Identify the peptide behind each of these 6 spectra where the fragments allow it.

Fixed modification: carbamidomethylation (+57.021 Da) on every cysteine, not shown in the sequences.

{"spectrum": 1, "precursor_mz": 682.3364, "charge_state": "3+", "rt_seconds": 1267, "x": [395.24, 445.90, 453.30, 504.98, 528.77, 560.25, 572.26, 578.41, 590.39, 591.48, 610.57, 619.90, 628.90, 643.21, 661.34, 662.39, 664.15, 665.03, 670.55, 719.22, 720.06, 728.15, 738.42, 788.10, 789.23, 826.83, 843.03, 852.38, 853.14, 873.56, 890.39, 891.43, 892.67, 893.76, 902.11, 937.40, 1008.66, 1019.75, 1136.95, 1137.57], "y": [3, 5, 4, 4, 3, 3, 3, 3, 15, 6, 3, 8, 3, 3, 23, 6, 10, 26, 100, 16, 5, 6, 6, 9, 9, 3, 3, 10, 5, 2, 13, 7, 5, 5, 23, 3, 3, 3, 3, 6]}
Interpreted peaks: 590.39 = y5, 661.34 = y6, 395.24 = y7 2+, 890.39 = y8, 445.90 = y8 2+, 738.42 = y13 2+, 788.10 = y14 2+, 852.38 = y15 2+, 902.11 = y16 2+, 578.41 = b10 2+, 628.90 = b11 2+, 572.26 = y5-H2O, 643.21 = y6-H2O, 453.30 = b4-H2O, 937.40 = b8-H2O, 1137.57 = b10-H2O, 719.22 = b13-H2O 2+, 591.48 = y5 isotope, 662.39 = y6 isotope, 891.43 = y8 isotope
First choice: ELVEVRN(+0.98)NAETQANTAER [0.50]; or ELVEVRNN(+0.98)AETQANTAER [0.50]
The doubt is over which residue is modified.

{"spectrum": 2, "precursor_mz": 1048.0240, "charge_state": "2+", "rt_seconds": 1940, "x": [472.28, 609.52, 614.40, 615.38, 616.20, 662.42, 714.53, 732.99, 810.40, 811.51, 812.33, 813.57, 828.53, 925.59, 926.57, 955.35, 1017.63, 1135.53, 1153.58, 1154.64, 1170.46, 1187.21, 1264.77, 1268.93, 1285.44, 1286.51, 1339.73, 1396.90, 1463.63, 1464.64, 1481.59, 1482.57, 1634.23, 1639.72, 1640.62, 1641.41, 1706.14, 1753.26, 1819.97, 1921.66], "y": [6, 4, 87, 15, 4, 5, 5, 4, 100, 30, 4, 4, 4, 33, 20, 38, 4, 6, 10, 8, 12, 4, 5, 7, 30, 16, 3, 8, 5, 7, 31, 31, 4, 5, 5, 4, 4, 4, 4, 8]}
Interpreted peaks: 614.40 = y5, 810.40 = y7, 925.59 = y8, 1153.58 = y10, 1639.72 = y14, 955.35 = y17 2+, 1170.46 = b11, 1285.44 = b12, 1481.59 = b14, 1819.97 = b17, 1135.53 = y10-H2O, 1463.63 = b14-H2O, 1464.64 = b14-NH3, 615.38 = y5 isotope, 811.51 = y7 isotope, 1154.64 = y10 isotope, 1286.51 = b12 isotope, 1482.57 = b14 isotope, 1640.62 = y14 isotope
First choice: AN(+0.98)GVLNEDQDIDPVPQITR [0.80]; or ANGVLN(+0.98)EDQDIDPVPQITR [0.05]; or none of these [0.15]
The doubt is over which residue is modified.

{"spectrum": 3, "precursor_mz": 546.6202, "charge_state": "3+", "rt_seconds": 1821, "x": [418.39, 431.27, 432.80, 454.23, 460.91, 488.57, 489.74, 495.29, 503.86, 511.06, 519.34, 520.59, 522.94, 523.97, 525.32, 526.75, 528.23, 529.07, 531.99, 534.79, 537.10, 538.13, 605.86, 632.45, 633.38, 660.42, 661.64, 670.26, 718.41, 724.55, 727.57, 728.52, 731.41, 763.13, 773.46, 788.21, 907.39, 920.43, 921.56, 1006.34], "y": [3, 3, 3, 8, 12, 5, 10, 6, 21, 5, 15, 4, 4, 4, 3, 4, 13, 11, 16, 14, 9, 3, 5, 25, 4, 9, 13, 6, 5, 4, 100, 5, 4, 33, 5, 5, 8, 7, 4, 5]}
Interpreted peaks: 418.39 = y4, 519.34 = y5, 632.45 = y6, 731.41 = y7, 534.79 = y10 2+, 605.86 = y12 2+, 727.57 = y14 2+, 763.13 = y15 2+, 907.39 = b9, 454.23 = b9 2+, 1006.34 = b10, 503.86 = b10 2+, 661.64 = b13 2+, 633.38 = y6 isotope
First choice: LADQAAEDAVLTTGIK with a sodium ion in place of a proton (+21.982 Da) (unlocalised) [0.90]

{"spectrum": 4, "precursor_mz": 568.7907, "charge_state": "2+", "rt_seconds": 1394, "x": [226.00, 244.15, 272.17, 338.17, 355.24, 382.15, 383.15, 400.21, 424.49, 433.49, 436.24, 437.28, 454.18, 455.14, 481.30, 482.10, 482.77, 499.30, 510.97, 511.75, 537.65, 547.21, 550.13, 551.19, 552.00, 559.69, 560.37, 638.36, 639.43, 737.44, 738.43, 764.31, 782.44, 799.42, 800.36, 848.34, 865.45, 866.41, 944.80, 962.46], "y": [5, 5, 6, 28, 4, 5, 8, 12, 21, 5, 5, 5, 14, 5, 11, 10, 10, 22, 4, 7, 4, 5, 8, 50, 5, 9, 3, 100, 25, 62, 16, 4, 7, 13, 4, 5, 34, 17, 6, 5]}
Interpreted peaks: 338.17 = y2, 437.28 = y3, 551.19 = y4, 638.36 = y5, 737.44 = y6, 865.45 = y7, 433.49 = y7 2+, 482.77 = y8 2+, 272.17 = b3, 400.21 = b4, 499.30 = b5, 799.42 = b8, 962.46 = b9, 424.49 = y7-H2O 2+, 382.15 = b4-H2O, 383.15 = b4-NH3, 481.30 = b5-H2O, 782.44 = b8-NH3, 244.15 = a3, 559.69 = precursor-H2O 2+, 552.00 = y4 isotope, 639.43 = y5 isotope, 738.43 = y6 isotope, 800.36 = b8 isotope, 866.41 = y7 isotope
First choice: N(+0.98)GVQVSNVYR [0.95]
Order not fixed by the main ion series: N1-G2

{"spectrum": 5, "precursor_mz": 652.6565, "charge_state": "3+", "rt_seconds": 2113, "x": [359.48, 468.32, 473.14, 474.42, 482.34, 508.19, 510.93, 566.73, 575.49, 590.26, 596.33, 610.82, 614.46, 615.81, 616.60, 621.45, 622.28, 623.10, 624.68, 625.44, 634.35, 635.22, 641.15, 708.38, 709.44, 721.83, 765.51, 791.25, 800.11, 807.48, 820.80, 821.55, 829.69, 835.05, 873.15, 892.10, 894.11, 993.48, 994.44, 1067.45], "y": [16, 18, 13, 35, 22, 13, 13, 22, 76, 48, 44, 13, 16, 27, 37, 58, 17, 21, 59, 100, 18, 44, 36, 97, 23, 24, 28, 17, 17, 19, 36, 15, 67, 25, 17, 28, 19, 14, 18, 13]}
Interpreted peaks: 359.48 = y3, 474.42 = y4, 621.45 = y5, 708.38 = y6, 807.48 = y7, 993.48 = y9, 721.83 = y13 2+, 765.51 = y14 2+, 829.69 = y15 2+, 482.34 = b9 2+, 510.93 = b10 2+, 575.49 = b11 2+, 624.68 = b12 2+, 835.05 = b16 2+, 615.81 = b12-H2O 2+, 709.44 = y6 isotope
First choice: GLQQSAQDIGEVSFDAIR and a sodium ion in place of a proton (+21.982 Da), position not fixed by the fragments [0.90]

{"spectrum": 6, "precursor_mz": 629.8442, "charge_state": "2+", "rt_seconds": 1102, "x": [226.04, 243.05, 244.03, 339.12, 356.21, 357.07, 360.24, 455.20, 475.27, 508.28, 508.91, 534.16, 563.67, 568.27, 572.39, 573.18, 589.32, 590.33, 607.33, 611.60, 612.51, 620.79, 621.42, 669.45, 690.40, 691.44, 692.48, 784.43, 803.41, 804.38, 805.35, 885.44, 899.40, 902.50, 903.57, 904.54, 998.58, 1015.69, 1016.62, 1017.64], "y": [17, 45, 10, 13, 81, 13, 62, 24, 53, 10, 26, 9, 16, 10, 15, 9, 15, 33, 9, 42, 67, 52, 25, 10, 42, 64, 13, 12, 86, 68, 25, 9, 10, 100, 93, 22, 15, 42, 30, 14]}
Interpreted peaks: 360.24 = y3, 475.27 = y4, 590.33 = y5, 691.44 = y6, 804.38 = y7, 1016.62 = y9, 508.91 = y9 2+, 243.05 = b2, 356.21 = b3, 455.20 = b4, 568.27 = b5, 669.45 = b6, 784.43 = b7, 899.40 = b8, 885.44 = y8-H2O, 998.58 = y9-H2O, 226.04 = b2-NH3, 339.12 = b3-NH3, 620.79 = precursor-H2O 2+, 357.07 = b3 isotope, 692.48 = y6 isotope, 805.35 = y7 isotope, 1017.64 = y9 isotope
First choice: NQIVITN(+0.98)DKGR [0.99]
Order not fixed by the main ion series: N1-Q2, K9-R11

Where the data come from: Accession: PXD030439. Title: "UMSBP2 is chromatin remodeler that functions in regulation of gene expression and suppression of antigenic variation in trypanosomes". Sample origin: Trypanosoma brucei. Protease used: trypsin. MS/MS on LTQ Orbitrap, fragmentation by CID. MS2 resolution: low (0.5 m/z tolerance).